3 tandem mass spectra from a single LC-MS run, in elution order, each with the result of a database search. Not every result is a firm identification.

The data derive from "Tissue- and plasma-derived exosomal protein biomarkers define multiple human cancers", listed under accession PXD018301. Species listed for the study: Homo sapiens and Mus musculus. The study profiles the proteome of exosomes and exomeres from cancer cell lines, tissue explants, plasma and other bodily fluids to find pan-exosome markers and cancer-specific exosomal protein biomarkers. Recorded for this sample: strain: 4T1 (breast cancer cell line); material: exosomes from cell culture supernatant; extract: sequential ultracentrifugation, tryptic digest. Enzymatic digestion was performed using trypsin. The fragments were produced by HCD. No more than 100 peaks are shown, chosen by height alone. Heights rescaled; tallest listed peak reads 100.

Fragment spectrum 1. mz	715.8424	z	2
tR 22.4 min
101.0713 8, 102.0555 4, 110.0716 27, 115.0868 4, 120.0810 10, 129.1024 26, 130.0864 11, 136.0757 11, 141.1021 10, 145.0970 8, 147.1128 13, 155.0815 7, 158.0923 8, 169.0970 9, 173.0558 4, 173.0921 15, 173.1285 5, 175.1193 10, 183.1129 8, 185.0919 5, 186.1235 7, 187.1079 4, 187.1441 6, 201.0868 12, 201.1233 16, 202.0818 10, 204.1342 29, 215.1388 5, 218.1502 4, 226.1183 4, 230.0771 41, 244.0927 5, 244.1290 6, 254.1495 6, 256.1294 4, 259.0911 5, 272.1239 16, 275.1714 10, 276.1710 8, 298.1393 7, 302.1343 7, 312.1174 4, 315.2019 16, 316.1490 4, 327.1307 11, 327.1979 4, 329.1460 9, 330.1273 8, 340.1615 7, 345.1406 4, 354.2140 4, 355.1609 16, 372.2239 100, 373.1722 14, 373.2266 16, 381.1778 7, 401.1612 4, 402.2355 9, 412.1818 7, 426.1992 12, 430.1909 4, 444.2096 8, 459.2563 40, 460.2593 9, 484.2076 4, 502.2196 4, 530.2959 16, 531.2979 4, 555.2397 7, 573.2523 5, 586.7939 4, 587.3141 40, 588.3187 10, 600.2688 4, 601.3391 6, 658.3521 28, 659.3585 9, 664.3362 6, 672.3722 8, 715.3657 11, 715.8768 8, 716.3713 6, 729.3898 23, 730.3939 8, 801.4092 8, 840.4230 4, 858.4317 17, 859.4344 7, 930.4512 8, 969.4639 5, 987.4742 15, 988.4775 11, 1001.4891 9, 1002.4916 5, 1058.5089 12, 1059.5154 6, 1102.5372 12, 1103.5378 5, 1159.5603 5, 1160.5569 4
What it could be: unidentified

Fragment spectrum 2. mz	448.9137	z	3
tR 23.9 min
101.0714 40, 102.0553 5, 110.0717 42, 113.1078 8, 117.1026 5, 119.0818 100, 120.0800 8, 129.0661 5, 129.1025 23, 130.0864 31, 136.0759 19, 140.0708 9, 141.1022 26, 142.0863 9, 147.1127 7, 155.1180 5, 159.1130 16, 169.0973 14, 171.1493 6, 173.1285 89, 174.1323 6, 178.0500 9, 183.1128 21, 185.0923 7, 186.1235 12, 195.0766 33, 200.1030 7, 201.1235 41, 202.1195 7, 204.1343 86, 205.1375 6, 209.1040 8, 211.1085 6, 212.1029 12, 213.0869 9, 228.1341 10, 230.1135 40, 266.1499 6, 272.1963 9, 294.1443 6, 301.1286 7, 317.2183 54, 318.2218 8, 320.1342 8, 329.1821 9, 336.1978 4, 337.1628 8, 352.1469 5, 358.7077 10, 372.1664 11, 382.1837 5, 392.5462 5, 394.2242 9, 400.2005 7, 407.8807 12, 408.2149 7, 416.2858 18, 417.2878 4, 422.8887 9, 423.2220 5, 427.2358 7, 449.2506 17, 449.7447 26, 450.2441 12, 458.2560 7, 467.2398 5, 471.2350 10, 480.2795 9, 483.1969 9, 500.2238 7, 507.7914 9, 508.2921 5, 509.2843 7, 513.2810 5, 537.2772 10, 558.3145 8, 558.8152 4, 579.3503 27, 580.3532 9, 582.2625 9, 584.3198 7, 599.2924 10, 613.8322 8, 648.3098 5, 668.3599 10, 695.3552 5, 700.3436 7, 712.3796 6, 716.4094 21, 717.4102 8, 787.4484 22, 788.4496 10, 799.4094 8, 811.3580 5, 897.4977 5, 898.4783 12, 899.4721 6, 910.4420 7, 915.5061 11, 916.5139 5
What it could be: no peptide assigned

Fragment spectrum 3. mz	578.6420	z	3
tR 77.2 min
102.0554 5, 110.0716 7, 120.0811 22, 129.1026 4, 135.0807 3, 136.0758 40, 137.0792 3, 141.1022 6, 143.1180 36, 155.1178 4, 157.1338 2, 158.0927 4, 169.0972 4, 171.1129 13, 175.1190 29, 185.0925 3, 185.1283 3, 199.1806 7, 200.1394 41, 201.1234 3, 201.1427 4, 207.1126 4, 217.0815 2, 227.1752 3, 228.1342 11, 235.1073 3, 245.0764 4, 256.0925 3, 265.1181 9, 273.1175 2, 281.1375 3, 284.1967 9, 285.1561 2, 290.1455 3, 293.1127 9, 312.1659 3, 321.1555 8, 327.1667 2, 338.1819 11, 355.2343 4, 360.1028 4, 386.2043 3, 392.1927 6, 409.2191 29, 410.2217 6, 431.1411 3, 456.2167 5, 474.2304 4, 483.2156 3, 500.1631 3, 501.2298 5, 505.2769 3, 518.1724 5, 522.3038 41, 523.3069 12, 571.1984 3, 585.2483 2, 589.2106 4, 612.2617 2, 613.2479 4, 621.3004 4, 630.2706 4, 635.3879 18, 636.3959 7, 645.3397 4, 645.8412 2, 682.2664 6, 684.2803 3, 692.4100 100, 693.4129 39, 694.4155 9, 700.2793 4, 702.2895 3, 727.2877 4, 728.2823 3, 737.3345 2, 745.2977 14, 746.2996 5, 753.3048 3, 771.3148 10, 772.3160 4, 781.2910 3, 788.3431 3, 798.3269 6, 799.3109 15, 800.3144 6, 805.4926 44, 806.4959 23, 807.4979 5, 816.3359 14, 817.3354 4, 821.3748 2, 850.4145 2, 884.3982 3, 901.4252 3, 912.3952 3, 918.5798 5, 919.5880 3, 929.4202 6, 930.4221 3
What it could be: {"(cam)-GLGTDEDAIIGILAYR": 0.50, "GLGTD(cam)EDAIIGILAYR": 0.05, "another sequence or form": 0.45}
Same sequence; the site is what is uncertain.
Peak annotations for the leading candidate: immonium E (102.0554); immonium Y (136.0758); immonium Y isotope (137.0792); int. LG-CO (143.1180); int. AI-CO (157.1338); y1-NH3 (158.0927); int. LG (171.1129); y1 (175.1190); int. AI (185.1283); int. II-CO (199.1806); a2 (200.1394); a2 isotope (201.1427); int. AY-CO (207.1126); int. TD (217.0815); int. II (227.1752); b2 (228.1342); int. AY (235.1073); int. DE (245.0764); int. IIG (284.1967); b3 (285.1561); y2-NH3 (321.1555); y2 (338.1819); int. AIIG (355.2343); int. DED (360.1028); b4 (386.2043); y3-NH3 (392.1927); y3 (409.2191); y3 isotope (410.2217); int. DEDA (431.1411); b5-H2O (483.2156); b5 (501.2298); y4-NH3 (505.2769); y4 (522.3038); y4 isotope (523.3069); b6-H2O (612.2617); b6 (630.2706); y5 (635.3879); y5 isotope (636.3959); y6 (692.4100); y6 isotope (693.4129); y6 2nd isotope (694.4155); b7-H2O (727.2877); b7 (745.2977); b7 isotope (746.2996); a8 (788.3431); b8-H2O (798.3269); y7 (805.4926); y7 isotope (806.4959); y7 2nd isotope (807.4979); b8 (816.3359); b8 isotope (817.3354); a9 (901.4252); y8 (918.5798); y8 isotope (919.5880); b9 (929.4202); b9 isotope (930.4221)